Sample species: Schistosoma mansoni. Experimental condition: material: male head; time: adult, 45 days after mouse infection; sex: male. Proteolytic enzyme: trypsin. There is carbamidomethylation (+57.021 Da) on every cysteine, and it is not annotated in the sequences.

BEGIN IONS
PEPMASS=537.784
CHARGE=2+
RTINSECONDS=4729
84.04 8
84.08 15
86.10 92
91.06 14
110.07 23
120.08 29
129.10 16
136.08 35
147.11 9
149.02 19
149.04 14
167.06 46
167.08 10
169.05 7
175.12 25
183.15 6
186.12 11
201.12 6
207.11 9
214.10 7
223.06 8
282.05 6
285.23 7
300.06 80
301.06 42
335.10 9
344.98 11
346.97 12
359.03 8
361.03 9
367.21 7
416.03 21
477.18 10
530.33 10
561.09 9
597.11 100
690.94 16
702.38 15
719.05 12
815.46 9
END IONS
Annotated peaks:
y1 +R: 175.12
y4 +IIE: 530.33
y6 +GD: 702.38
y7 +I: 815.46
imm(E-H2O): 84.04
imm(L/I): 86.10
First choice: QMIGDIIER (confidence 99%)
Molecular formula: C45H79N13O15S
Calculated monoisotopic mass: 1073.5539 Da
Neutral mass: 1073.553 Da
Order not shown by the fragments: Q1-M2, G4-D5, I6-E8